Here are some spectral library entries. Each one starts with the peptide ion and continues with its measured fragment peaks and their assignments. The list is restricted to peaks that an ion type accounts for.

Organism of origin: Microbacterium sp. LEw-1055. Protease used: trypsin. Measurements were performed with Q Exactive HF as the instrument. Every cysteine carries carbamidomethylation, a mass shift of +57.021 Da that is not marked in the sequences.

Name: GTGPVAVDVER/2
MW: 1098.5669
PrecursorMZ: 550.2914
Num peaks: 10
131.082 16 a2+
141.067 16 b2-H2O+
158.093 15 y1-NH3+
175.119 86 y1+
268.167 14 PVA internal
403.232 24 y3+
518.256 36 y4+
617.327 59 y5+
688.361 100 y6+
787.430 18 y7+
Match confidence: 0.99

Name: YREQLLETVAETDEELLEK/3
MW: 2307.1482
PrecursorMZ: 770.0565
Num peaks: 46
171.113 18 VA internal
173.092 28 AE-CO internal
173.128 59 TV-CO internal
199.180 23 LL-CO internal
201.086 32 AE internal
201.123 22 TV internal
213.087 45 ET-H2O internal
215.138 21 LE-CO internal
217.082 23 TD internal
227.175 8 LL internal
231.097 8 ET internal
241.081 6 EE-H2O internal
243.133 38 LE internal
245.076 30 DE internal
258.144 43 y2-H2O+
259.092 23 EE internal
276.155 51 y2+
302.135 6 AET internal
303.143 10 b2-NH3+
320.169 9 b2+
326.170 34 LET-H2O internal
344.183 6 LET internal
346.125 19 ETD internal
354.165 9 EEL-H2O internal
356.217 8 LLE internal
372.176 11 EEL internal
374.119 30 DEE internal
389.239 57 y3+
449.215 7 b3+
475.167 29 ETDE internal
487.203 10 DEEL internal
502.327 44 y4+
577.276 46 b4+
631.359 18 y5+
662.361 33 a5+
690.357 92 b5+
760.405 26 y6+
775.443 20 a6+
803.440 68 b6+
875.434 26 y7+
904.486 20 a7+
932.481 76 b7+
976.483 61 y8+
1015.520 100 b8-H2O+
1033.528 70 b8+
1176.562 65 y10+
Match confidence: 0.99